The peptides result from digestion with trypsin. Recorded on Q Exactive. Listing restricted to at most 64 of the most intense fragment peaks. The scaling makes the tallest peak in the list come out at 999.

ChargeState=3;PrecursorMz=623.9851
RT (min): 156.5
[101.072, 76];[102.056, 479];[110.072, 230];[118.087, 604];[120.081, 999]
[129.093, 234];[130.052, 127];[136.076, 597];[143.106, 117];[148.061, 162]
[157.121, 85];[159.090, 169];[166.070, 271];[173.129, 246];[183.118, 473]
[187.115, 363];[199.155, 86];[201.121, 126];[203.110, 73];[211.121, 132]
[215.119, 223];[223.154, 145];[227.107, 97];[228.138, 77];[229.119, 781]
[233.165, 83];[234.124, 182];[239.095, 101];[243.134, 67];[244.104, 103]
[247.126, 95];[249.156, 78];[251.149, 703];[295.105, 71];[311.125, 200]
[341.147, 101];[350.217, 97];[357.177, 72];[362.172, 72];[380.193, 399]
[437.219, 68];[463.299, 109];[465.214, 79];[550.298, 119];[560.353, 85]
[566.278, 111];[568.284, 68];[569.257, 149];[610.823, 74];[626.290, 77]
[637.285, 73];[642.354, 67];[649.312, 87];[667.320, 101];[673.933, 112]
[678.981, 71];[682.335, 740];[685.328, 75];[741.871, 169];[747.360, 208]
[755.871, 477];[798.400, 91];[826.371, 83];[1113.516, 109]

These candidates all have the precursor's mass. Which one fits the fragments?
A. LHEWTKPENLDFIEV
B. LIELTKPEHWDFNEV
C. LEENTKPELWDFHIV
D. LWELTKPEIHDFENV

A. Looking at matched b and y ions, we get 9 for A, 2 for B, 3 for C and 1 for D.

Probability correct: 0.99
Peak labels:
imm F: 120.081
y2-H2O: 229.119
b11²⁺: 682.335
b2: 251.149
y1: 118.087
imm E: 102.056
b12²⁺: 755.871
b3: 380.193
imm H: 110.072
b12-NH3²⁺: 747.360
imm W: 159.090
int(PENLD): 569.257
a2: 223.154
b4: 566.278
b5: 667.320
int(PEN): 341.147
y2: 247.126
b5-H2O: 649.312
int(ENL): 357.177
b9²⁺: 568.284
int(IE): 243.134